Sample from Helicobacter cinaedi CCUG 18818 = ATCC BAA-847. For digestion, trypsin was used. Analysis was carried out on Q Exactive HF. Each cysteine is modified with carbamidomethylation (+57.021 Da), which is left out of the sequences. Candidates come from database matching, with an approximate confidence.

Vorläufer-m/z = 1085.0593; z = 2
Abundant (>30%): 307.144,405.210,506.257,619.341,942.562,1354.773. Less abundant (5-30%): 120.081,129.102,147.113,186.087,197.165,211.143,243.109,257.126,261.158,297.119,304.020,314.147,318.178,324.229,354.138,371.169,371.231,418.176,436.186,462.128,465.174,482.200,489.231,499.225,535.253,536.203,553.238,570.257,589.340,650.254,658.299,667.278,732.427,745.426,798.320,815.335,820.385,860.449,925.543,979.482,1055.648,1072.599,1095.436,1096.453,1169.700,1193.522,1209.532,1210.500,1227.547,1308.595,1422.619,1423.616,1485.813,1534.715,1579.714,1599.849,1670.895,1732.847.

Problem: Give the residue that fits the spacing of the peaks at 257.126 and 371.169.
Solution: Gap: 114.043 | Match: asparagine (N) | Residue mass: 114.043

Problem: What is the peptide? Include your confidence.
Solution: ANANQANMGQNLPLLITSGNK
Match confidence: almost certain

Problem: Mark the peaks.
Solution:
- 942.562: y9
- 506.257: y5
- 1354.773: y13
- 619.341: y6
- 405.210: y4
- 129.102: y1-18
- 732.427: y7
- 186.087: b2
- 1169.700: y11
- 1055.648: y10
- 1599.849: y15
- 499.225: b5
- 553.238: b6-17
- 318.178: y3
- 371.169: b4
- 243.109: NQ internal
- 482.200: b5-17
- 147.113: y1
- 667.278: b7-17
- 1485.813: y14
- 324.229: LPL internal
- 570.257: b6
- 1209.532: b12-18
- 1096.453: b11-18
- 211.143: LP internal
- 314.147: ANQ internal
- 1670.895: y16
- 257.126: b3
- 354.138: b4-17
- 925.543: y9-17
- 1227.547: b12
- 798.320: b8-17
- 489.231: y5-17
- 261.158: y2

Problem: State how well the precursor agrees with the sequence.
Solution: m/z (calc) = 1085.0577; error = +1.5 ppm.

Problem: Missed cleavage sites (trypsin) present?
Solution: No missed cleavages.

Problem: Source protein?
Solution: Alpha/beta hydrolase fold protein (HCBAA847_0504, A0AAI8QFM3), residues 244 to 264 (shared; other genes: 1).